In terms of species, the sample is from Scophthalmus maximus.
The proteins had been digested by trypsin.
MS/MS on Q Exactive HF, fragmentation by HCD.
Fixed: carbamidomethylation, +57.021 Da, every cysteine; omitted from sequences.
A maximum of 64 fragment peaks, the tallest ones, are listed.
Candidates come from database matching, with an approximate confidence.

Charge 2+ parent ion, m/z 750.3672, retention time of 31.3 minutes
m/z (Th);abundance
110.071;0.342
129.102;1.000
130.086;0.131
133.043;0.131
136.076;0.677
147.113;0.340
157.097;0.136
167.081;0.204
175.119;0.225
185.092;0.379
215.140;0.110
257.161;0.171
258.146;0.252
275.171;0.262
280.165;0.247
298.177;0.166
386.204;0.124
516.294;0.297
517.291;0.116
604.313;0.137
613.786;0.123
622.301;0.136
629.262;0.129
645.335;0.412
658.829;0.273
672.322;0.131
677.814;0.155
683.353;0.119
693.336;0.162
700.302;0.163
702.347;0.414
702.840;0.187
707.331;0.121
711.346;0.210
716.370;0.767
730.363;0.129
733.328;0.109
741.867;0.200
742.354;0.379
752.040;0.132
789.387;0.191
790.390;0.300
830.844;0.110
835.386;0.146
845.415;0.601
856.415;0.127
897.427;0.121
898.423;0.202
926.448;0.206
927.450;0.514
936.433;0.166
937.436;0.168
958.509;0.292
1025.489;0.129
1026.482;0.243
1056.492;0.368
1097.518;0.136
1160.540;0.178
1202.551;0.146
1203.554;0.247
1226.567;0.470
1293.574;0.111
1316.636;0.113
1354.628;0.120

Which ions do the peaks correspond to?
y(1) +K 147.113
y(2) +Q 275.171
y(6) 789.387
y(7) +H 926.448
y(9) +FE 1202.551
b(2) +PS 185.092
b(3) +L 298.177
b(6) +FEH 711.346
b(7) +W 897.427
b(8) +Q 1025.489
y(1)-H2O 129.102
y(1)-NH3 130.086
y(2)-H2O 257.161
y(2)-NH3 258.146
y(3)-H2O 386.204
b(2)-H2O 167.081
b(3)-H2O 280.165
b(6)-H2O 693.336
a(2) 157.097
a(6) 683.353
imm(H) 110.071

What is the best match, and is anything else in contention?
PSLFEHWQAEQK (very strong)